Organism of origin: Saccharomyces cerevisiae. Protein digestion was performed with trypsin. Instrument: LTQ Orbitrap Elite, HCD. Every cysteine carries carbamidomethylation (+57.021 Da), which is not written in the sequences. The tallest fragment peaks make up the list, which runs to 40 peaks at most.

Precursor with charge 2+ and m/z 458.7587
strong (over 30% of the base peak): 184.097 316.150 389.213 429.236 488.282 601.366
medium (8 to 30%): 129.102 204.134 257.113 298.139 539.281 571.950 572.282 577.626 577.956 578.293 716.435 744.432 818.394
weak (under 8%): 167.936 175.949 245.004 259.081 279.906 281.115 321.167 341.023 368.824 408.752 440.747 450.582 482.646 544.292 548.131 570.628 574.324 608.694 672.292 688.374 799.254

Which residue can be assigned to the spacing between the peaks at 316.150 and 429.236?
The separation is 113.086, consistent with leucine or isoleucine (L/I) at residue mass 113.084.

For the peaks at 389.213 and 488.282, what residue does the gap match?
The step is 99.069; valine (V) has residue mass 99.068 and matches it.

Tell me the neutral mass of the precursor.
915.503 Da, found by subtracting 1.00728 from the m/z and multiplying the difference by 2.

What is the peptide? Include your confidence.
{"SK[Succinyl]LVGQGK": "probable"}

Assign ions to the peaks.
mz,ion
601.366,y6
316.150,b2
488.282,y5
389.213,y4
429.236,b3
129.102,y1-H2O
298.139,b2-H2O
204.134,y2

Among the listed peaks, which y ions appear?
y2, y4, y5 and y6.

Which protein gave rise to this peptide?
ATP synthase subunit 5, mitochondrial (ATP5, P09457), residues 161 to 168.

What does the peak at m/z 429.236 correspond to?
The signal at m/z 429.236 corresponds to b3, namely the first 3 residues (SKL), charge 1+.

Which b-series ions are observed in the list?
b2 and b3.